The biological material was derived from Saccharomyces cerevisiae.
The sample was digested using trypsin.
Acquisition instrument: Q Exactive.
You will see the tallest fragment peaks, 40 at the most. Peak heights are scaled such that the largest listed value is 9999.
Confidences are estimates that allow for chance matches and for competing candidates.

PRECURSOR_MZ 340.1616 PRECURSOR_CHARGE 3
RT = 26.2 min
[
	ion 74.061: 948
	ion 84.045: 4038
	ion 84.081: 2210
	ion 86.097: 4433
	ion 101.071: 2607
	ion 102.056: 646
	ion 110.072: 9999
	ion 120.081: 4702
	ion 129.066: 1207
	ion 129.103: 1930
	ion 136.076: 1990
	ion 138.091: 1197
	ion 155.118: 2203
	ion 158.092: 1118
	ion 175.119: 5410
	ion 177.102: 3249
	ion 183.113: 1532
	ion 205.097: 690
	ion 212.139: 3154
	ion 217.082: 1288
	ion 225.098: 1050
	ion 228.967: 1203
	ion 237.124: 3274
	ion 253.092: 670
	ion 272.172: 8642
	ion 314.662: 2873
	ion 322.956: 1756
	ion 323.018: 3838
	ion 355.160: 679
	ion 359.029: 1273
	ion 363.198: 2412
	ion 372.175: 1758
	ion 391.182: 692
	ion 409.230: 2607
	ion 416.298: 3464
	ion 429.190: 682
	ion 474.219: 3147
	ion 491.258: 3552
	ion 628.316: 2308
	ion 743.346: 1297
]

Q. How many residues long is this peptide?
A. Peptide length = 9 residues.

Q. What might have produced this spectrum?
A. AGFDHQTSR
Assignment confidence: very high

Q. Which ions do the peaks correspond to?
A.
* 74.061 = imm T
* 84.045 = imm Q-NH3
* 101.071 = a2
* 110.072 = imm H
* 120.081 = imm F
* 129.066 = b2
* 158.092 = y1-NH3
* 175.119 = y1
* 177.102 = internal GF-CO
* 205.097 = internal GF
* 225.098 = internal DH-CO
* 237.124 = y4-H2O++
* 253.092 = internal DH
* 314.662 = y5++
* 363.198 = y3
* 372.175 = y6++
* 474.219 = y8++
* 491.258 = y4
* 628.316 = y5
* 743.346 = y6

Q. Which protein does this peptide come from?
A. Chromatin structure-remodeling complex protein RSC30 (RSC30, P38781), residues 264 to 272.

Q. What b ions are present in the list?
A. b2.